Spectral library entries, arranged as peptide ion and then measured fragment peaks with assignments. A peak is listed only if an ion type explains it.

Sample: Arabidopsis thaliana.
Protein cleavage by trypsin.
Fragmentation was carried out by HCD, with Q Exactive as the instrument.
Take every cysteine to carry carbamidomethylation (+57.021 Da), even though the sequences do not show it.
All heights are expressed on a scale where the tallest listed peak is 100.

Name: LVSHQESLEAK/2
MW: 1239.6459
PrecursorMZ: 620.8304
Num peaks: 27
129.10 95 y1-H2O
130.09 41 y1-NH3
147.11 61 y1
185.17 75 a2
197.10 23 int(SH-CO)
200.14 10 y2-H2O
213.16 30 b2
218.15 100 y2
225.10 85 int(SH)
329.18 28 y3-H2O
353.16 11 int(SHQ)
471.24 53 y8(2+)
482.20 9 int(SHQE)
506.25 8 y9-NH3(2+)
514.75 47 y9(2+)
547.31 24 y5
564.29 9 y10(2+)
565.31 23 b5
676.35 11 y6
781.39 25 b7
786.41 8 y7-H2O
787.39 28 y7-NH3
804.42 43 y7
876.46 9 b8-H2O
894.48 9 b8
941.48 8 y8
1028.51 45 y9
Confidence in the match: confident

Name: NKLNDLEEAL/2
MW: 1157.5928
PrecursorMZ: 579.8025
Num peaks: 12
132.10 100 y1
203.14 72 y2
226.12 14 b2-NH3
241.08 11 int(EE-H2O)
243.14 18 b2
259.09 15 int(EE)
343.16 19 int(LND)
356.23 16 b3
585.30 47 b5
698.39 12 b6
827.43 34 b7
956.47 17 b8
Confidence in the match: confident